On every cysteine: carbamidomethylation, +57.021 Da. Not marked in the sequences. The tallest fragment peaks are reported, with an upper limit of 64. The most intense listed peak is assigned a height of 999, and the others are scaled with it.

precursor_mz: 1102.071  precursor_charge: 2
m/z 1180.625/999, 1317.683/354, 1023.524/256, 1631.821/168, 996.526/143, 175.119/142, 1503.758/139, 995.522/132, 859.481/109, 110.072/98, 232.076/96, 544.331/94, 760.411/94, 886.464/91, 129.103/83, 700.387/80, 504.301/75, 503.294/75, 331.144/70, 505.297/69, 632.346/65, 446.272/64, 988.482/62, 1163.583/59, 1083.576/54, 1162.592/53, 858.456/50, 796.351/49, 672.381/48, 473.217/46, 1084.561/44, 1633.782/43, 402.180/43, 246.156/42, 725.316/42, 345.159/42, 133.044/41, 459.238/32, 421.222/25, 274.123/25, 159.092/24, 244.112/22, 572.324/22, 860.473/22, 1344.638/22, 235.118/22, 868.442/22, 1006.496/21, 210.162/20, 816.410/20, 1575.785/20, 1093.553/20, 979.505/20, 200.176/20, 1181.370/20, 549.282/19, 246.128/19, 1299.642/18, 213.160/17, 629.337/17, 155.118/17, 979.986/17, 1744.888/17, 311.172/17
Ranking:
- KVACIGAWHPSHVQWTVAR (prob. 99%)
PTMs: only the fixed ones | Elemental formula: C100H151N31O24S | Monoisotopic mass: 2202.1269 Da | Bonds covered: 15 of 18 | Protein: Large ribosomal subunit protein uL3 (rpl-3, P59671) | Neutral mass: 2202.127 Da | Order taken from the database: K1-V2, A3-C4, T16-V17
Labelled peaks: 1180.625 y10; 1317.683 y11; 1023.524 b9; 1631.821 y14; 996.526 y8; 175.119 y1; 1503.758 y12; 995.522 a9; 859.481 y7; 110.072 immonium H; 232.076 int(AC); 544.331 a5; 760.411 y6; 886.464 b8; 700.387 b7; 331.144 int(VAC); 632.346 y5; 446.272 y4; 988.482 y17++; 1163.583 y10-NH3; 1083.576 y9; 1162.592 y10-H2O; 402.180 int(ACIG); 246.156 y2; 345.159 int(ACI); 133.044 immonium C(cam); 459.238 b4; 421.222 int(PSHV); 274.123 int(CI); 159.092 immonium W; 572.324 b5; 1344.638 b12; 235.118 int(HP); 868.442 b8-H2O; 1006.496 b9-NH3; 210.162 b2-H2O; 816.410 y14++; 1093.553 parent-NH3++; 979.505 b17++; 200.176 a2; 549.282 int(PSHVQ); 246.128 int(CI-CO); 629.337 b6; 979.986 y17-NH3++; 1744.888 y15

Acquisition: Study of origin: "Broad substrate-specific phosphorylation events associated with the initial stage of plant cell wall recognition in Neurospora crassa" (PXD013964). Sample origin: Neurospora crassa. The sample: strain: FGSC 2489; genotype: wild type; medium: Vogel's salts, pre-grown on 2% sucrose; treatment: D-xylose; dose: 2 mM; time: 2 minute. Digestion enzyme: trypsin. The peptides were measured on Q Exactive.